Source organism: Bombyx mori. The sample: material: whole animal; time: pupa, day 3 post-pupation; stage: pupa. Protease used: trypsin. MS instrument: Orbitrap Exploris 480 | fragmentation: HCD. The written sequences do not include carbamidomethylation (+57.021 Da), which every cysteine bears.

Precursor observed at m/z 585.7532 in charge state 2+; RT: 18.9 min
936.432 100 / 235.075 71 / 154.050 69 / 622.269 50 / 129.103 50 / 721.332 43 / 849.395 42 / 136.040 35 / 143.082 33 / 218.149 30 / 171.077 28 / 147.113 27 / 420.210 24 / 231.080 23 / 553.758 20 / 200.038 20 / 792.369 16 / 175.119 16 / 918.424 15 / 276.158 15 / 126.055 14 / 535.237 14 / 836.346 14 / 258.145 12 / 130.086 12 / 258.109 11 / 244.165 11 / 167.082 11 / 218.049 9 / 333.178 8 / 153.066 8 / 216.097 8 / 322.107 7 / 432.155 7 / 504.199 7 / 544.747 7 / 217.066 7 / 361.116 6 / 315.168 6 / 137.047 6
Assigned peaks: {"y1 +K": 147.113, "y2 +A": 218.149, "y3 +D": 333.178, "y4 +S": 420.210, "y5 +D": 535.237, "y6 +S": 622.269, "y7 +V": 721.332, "y8 +A": 792.369, "y9 +G": 849.395, "y10 +S": 936.432, "b2 +SM[Oxidation]": 235.075, "b3 +S": 322.107, "y1-H2O": 129.103, "y1-NH3": 130.086, "y3-H2O": 315.168, "y10-H2O": 918.424, "b2-CH4SO": 171.077, "b2-H2O": 217.066, "b3-CH4SO": 258.109, "b4-H2O": 361.116, "b5-H2O": 432.155, "internal SGA": 216.097, "internal AVS": 258.145}
Likeliest peptide: SM[Oxidation]SGAVSDSDAK
Chance of being right: 0.99
Also possible: none
Modified residues: oxidation on M2
Molecular formula: C44H75N13O22S
Mass error: +4.1 ppm
Backbone bonds with an ion: 10 of 11
Order not fixed by the main ion series: S1-M2